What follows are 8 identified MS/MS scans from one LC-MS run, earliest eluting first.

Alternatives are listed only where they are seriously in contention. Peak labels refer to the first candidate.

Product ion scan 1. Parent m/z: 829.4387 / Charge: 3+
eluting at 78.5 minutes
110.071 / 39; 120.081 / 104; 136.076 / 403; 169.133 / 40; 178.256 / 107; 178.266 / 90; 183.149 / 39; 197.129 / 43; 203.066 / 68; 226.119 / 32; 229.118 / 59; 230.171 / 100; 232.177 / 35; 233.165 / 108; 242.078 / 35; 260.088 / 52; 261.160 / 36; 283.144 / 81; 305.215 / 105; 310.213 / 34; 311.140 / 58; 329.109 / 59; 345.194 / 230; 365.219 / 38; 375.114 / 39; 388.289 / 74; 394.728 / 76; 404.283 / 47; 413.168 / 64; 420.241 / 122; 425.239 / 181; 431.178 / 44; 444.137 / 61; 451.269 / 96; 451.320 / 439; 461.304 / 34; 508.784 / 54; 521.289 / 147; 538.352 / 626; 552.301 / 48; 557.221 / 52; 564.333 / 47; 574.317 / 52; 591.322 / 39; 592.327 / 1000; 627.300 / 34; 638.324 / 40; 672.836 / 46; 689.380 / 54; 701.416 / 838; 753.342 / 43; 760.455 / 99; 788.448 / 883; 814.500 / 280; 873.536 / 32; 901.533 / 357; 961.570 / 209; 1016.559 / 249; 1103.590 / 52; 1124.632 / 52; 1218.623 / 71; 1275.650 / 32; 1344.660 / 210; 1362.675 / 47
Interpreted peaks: 451.320: y1, 538.352: y2, 701.416: y3, 814.500: y4, 961.570: y5, 1124.632: y6, 420.241: b1, 521.289: b2, 592.327: b3, 689.380: b4, 788.448: b5, 901.533: b6, 1016.559: b7, 1103.590: b8, 1218.623: b9, 1275.650: b10, 1362.675: b11, 574.317: b3-H2O, 1344.660: b11-H2O, 564.333: a3, 760.455: a5, 873.536: a6, 169.133: int(PV-CO), 197.129: int(PV), 203.066: int(DS), 229.118: int(LD), 233.165: int(FI-CO), 242.078: int(SDG-H2O), 260.088: int(SDG), 261.160: int(FI), 283.144: int(YF-CO), 310.213: int(PVL), 311.140: int(YF), 375.114: int(DSDG), 425.239: int(PVLD), 431.178: int(LDSD), 627.300: int(PVLDSD), 120.081: immonium F, 136.076: immonium Y, 305.215: intact tag
Rank 1: (tmtpro)-DTAPVLDSDGSYFIYSK(tmtpro) (secure, 99%)
Monoisotopic mass: 2485.2874 Da; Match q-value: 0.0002; Measured neutral mass: 2485.294 Da

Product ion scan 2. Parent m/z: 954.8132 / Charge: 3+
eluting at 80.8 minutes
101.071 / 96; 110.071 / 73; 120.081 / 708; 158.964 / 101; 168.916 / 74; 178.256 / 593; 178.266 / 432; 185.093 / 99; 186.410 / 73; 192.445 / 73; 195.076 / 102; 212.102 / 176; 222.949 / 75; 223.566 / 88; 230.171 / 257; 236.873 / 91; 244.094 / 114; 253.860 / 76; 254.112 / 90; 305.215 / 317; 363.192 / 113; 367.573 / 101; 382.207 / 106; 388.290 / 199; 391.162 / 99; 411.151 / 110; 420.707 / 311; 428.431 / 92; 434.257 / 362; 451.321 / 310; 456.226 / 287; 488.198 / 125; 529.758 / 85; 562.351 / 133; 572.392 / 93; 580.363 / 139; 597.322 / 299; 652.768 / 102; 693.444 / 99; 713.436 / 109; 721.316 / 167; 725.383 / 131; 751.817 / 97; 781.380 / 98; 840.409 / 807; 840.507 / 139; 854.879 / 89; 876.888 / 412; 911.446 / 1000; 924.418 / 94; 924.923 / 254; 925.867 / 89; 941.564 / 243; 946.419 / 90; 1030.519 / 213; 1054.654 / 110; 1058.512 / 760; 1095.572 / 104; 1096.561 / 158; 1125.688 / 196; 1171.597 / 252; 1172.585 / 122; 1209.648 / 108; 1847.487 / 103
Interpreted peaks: 434.257: b1, 597.322: b2, 725.383: b3, 840.409: b4, 911.446: b5, 1058.512: b6, 1171.597: b7, 1030.519: a6, 391.162: int(FNE), 101.071: immonium Q, 120.081: immonium F, 305.215: intact tag
Rank 1: (tmtpro)-EYQDAFLFNELK(tmtpro)GETM(ox)DTS (probable, 90%)
Monoisotopic mass: 2861.3926 Da; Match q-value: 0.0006; Protein match: RuvB-like 2 (Ruvbl2, Q9WTM5); Location: 445-463; Measured neutral mass: 2861.418 Da

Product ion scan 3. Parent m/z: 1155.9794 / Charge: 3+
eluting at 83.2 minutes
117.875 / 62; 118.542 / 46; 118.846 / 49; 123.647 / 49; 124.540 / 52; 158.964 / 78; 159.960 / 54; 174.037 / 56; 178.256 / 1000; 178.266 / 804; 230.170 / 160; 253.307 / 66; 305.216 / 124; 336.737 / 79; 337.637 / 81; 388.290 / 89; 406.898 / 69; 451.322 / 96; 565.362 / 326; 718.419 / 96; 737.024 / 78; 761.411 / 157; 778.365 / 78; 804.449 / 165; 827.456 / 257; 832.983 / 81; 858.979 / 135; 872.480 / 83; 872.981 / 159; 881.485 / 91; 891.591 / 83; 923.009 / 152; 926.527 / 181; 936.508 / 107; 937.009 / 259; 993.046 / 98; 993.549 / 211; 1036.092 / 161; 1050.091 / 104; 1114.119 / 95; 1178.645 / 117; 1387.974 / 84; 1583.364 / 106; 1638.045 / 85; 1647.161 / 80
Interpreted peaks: 451.322: y1, 565.362: y2, 827.456: y4, 926.527: y5, 761.411: b4, 718.419: b7++, 804.449: b9++, 872.981: b10++, 937.009: b11++, 993.549: b12++, 1050.091: b13++, 1114.119: b14++, 1178.645: b15++, 305.216: intact tag
Rank 1: (tmtpro)-NNIDK(tmtpro)LEGDHQLIQEALVFDNK(tmtpro) (secure, 99%)
Monoisotopic mass: 3464.9085 Da; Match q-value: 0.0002; Protein match: Alpha-actinin-2 (Actn2, Q9JI91); Location: 690-711; Measured neutral mass: 3464.916 Da

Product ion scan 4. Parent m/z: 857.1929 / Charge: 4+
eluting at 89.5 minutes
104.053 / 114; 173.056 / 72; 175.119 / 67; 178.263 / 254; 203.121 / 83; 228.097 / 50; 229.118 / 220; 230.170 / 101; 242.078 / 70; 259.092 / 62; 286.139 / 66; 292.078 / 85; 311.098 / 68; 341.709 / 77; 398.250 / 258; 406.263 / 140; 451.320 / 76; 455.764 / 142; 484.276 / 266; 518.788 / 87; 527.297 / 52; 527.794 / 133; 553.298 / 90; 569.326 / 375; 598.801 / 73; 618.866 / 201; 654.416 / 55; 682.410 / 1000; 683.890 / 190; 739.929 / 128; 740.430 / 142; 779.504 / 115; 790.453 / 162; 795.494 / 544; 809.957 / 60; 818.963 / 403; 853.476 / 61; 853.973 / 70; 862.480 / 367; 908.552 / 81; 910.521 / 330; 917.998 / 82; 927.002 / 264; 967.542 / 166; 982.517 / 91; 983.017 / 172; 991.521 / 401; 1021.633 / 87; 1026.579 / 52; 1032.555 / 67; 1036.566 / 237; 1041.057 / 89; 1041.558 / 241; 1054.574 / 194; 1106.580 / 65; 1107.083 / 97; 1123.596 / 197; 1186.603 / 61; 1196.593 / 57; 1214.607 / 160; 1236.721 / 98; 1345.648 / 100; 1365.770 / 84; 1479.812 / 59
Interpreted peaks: 175.119: y1, 779.504: y4, 908.552: y5, 1021.633: y6, 1236.721: y8, 618.866: y8++, 1365.770: y9, 739.929: y10++, 790.453: y11++, 818.963: y12++, 862.480: y13++, 927.002: y14++, 991.521: y15++, 1041.057: y16++, 1106.580: y17++, 1186.603: y18++, 406.263: b1, 569.326: b2, 682.410: b3, 795.494: b4, 910.521: b5, 967.542: b6, 1054.574: b7, 1214.607: b8, 1345.648: b9, 809.957: y12-H2O++, 853.476: y13-H2O++, 853.973: y13-NH3++, 917.998: y14-H2O++, 982.517: y15-H2O++, 983.017: y15-NH3++, 1036.566: b7-H2O, 1196.593: b8-H2O, 654.416: a3, 1026.579: a7, 173.056: int(DG), 229.118: int(LD), 259.092: int(EE), 286.139: int(LDG), 292.078: int(C(cam)M), 104.053: immonium M, 740.430: y10++ isotope, 1107.083: y17++ isotope
Rank 1: (tmtpro)-TYLLDGSC(cam)MVEESGTLESQLEATK(tmtpro)R (secure, 99%)
Monoisotopic mass: 3424.7351 Da; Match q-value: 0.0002; Protein match: Spectrin alpha chain, non-erythrocytic 1 (Sptan1, P16546); Location: 2226-2250; Measured neutral mass: 3424.742 Da

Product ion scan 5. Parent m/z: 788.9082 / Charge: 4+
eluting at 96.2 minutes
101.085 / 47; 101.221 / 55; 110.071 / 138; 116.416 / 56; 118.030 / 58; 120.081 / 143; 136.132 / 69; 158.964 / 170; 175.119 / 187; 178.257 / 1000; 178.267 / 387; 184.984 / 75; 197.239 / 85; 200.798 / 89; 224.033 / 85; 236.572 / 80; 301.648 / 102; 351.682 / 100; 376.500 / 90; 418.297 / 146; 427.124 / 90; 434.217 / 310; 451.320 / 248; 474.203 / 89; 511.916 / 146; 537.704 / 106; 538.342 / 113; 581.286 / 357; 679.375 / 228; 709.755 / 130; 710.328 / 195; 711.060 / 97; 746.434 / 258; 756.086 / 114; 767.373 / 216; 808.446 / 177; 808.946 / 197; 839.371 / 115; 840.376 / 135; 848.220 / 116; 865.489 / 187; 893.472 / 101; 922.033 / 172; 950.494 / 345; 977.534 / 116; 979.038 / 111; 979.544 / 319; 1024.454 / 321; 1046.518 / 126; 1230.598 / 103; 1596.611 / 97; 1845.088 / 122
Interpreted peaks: 175.119: y1, 434.217: y4, 581.286: y5, 710.328: y6, 839.371: y7, 1024.454: y9, 418.297: b1, 679.375: b3, 893.472: b5, 950.494: b6, 808.446: b12++, 979.038: b15++, 120.081: immonium F, 808.946: b12++ isotope
Rank 1: (tmtpro)-IC(cam)TVDGIPARLDILDTAGQEEFGAMR (probable, 90%)
Monoisotopic mass: 3151.5967 Da; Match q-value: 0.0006; Protein match: Ras-related protein R-Ras (Rras, P10833); Location: 69-94; Measured neutral mass: 3151.604 Da

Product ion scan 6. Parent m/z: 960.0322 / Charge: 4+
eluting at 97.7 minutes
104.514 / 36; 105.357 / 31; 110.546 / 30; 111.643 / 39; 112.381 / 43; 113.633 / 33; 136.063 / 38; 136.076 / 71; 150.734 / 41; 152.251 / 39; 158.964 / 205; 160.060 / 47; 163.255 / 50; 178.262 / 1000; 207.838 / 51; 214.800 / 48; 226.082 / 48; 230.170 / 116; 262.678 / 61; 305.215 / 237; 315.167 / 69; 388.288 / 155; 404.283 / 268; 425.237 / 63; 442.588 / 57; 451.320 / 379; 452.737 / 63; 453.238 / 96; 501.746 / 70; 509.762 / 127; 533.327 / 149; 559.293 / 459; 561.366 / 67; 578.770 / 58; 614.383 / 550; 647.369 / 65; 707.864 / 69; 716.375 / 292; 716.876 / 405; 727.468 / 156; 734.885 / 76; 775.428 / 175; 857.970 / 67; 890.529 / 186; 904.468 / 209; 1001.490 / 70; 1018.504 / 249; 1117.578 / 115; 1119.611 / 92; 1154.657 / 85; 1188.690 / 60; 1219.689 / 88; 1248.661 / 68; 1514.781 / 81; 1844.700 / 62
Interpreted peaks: 451.320: y1, 614.383: y2, 727.468: y3, 890.529: y4, 1188.690: y7, 404.283: b1, 533.327: b2, 647.369: b3, 775.428: b4, 904.468: b5, 1018.504: b6, 1117.578: b7, 1001.490: b6-NH3, 315.167: int(SNL), 136.076: immonium Y, 305.215: intact tag
Rank 1: (tmtpro)-VENQENVSNLVIDDTELK(tmtpro)QVAYIYK(tmtpro) (secure, 99%)
Monoisotopic mass: 3836.1029 Da; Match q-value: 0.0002; Protein match: Adenylyl cyclase-associated protein 1 (Cap1, P40124); Location: 330-354; Measured neutral mass: 3836.100 Da

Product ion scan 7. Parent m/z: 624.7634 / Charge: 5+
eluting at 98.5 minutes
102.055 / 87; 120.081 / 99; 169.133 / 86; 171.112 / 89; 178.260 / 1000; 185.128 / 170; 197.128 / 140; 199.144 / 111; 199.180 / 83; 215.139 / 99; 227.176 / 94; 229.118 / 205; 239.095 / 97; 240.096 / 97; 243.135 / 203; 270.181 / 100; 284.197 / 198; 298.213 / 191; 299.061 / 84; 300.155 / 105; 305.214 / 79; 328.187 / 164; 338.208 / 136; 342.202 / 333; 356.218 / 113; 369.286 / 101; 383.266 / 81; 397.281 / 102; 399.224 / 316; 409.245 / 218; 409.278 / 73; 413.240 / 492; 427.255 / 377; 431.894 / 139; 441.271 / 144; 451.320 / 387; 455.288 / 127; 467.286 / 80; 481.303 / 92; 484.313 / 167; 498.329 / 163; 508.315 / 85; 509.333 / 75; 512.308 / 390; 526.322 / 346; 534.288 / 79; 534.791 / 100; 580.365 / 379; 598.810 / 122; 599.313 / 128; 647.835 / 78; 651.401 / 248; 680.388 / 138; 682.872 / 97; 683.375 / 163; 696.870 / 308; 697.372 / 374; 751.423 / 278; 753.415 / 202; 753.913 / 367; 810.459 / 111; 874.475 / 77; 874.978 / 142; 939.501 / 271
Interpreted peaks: 451.320: y1, 580.365: y2, 651.401: y3, 534.288: b6++, 598.810: b7++, 431.894: b8+++, 696.870: b9++, 753.415: b10++, 874.475: b12++, 102.055: immonium E, 305.214: intact tag, 534.791: b6++ isotope, 599.313: b7++ isotope, 697.372: b9++ isotope, 753.913: b10++ isotope, 874.978: b12++ isotope
Rank 1: (tmtpro)-AWRHPDEPVLLEEPVVLALAEK(tmtpro) (probable, 90%)
Monoisotopic mass: 3118.7676 Da; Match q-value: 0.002; Protein match: Aldo-keto reductase family 1 member A1 (Akr1a1, Q9JII6); Location: 219-240; Measured neutral mass: 3118.781 Da

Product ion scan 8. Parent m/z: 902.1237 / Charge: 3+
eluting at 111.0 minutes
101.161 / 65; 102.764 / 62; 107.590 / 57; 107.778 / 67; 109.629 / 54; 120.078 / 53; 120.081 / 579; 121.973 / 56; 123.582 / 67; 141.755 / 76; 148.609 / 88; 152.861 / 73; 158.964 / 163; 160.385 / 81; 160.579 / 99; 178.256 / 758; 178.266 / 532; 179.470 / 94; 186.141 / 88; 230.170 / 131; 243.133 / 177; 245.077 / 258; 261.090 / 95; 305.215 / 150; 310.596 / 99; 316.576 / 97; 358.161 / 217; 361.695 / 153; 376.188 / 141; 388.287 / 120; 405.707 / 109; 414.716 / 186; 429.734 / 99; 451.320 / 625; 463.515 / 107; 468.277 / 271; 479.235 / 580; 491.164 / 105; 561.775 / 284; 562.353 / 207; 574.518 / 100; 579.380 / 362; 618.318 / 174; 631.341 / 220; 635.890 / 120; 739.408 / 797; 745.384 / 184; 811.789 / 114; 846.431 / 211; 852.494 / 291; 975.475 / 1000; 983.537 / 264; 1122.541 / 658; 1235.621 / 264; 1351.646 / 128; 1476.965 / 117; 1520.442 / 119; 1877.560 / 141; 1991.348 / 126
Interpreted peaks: 451.320: y1, 579.380: y2, 739.408: y3, 852.494: y4, 983.537: y5, 468.277: b1, 631.341: b2, 745.384: b4, 846.431: b5, 975.475: b6, 1122.541: b7, 1235.621: b8, 562.353: y2-NH3, 361.695: y3-NH3++, 243.133: int(EL), 245.077: int(DE), 261.090: int(EM), 358.161: int(IDE), 376.188: int(FID), 120.081: immonium F, 305.215: intact tag
Rank 1: (tmtpro)-YYGGTEFIDELEMLC(cam)QK(tmtpro) (secure, 99%)
Monoisotopic mass: 2703.3421 Da; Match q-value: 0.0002; Protein match: Serine hydroxymethyltransferase, cytosolic (Shmt1, P50431); Location: 76-92; Measured neutral mass: 2703.349 Da

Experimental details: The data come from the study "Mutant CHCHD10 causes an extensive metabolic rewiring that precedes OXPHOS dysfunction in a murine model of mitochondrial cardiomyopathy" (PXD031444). The sample under study is from Mus musculus. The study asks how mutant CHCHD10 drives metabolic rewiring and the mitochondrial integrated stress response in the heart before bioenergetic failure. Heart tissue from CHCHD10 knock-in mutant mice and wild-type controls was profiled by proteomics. Sample conditions: material: heart. Peptides were produced with trypsin as the protease. Instrument: Orbitrap Fusion Lumos, HCD.